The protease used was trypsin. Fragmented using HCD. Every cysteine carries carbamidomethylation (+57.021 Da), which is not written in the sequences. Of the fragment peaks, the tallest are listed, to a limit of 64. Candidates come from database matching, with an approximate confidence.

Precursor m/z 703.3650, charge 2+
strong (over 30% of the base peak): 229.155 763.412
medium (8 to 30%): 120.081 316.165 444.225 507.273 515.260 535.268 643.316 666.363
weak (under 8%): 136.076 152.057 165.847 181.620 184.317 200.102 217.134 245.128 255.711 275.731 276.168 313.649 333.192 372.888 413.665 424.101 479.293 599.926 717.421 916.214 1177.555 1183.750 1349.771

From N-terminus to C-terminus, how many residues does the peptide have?
13 residues.

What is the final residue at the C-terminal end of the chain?
Leucine or isoleucine, i.e. L/I.

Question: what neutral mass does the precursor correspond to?
Applying (m/z − 1.00728) × 2 yields 1404.715 Da.

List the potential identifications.
- AQPFAQPPGPWPL [secure, 99%]

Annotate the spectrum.
763.412 -> y7 | 229.155 -> y2 | 444.225 -> b4 | 535.268 -> internal PPGPW | 316.165 -> internal PFA | 120.081 -> imm F | 515.260 -> b5 | 643.316 -> b6 | 666.363 -> y6 | 200.102 -> b2 | 217.134 -> internal PF-CO | 245.128 -> internal PF

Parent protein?
MAPK regulated corepressor interacting protein 2 (MCRIP2, Q9BUT9), residues 47 to 59.

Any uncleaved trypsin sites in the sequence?
Missed cleavages: none.

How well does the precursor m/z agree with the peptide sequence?
Error in ppm: -2.5 (calculated m/z 703.3668).

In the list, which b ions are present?
b2, b4, b5 and b6.